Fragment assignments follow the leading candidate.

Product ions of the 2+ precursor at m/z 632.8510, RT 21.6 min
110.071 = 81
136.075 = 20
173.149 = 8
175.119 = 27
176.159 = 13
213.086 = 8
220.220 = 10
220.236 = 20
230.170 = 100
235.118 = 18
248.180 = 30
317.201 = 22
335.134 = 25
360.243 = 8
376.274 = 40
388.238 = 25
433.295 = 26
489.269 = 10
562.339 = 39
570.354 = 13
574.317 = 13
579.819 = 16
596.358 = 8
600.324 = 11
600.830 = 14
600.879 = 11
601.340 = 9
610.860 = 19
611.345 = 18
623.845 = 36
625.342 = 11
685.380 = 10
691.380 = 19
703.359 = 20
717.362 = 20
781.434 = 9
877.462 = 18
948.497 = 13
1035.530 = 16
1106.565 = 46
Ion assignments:
| m/z | ion |
|---|---|
| 230.170 | tag ion |
| 317.201 | b1 |
| 360.243 | a2 |
| 376.274 | y1 |
| 388.238 | b2 |
| 562.339 | y3 |
| 574.317 | b3 |
| 623.845 | precursor-H2O 2+ |
| 691.380 | y4 |
| 703.359 | b4 |
| 877.462 | y5 |
| 948.497 | y6 |
Candidates:
1. (tmt)-SAWEGEK(tmt) - 99%
Chemical formula: C51[13C]8H91N11[15N]2O17 | Calculated monoisotopic mass: 1263.6865 Da | Explained intensity: 40%

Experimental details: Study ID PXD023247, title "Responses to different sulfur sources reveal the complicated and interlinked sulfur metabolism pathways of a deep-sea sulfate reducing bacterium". The origin of the sample is Oceanidesulfovibrio marinus. Sample details: run type: fraction series; strain: CS1; material: cells. Proteins were proteolysed with trypsin. Data were collected with HCD fragmentation on Q Exactive Plus.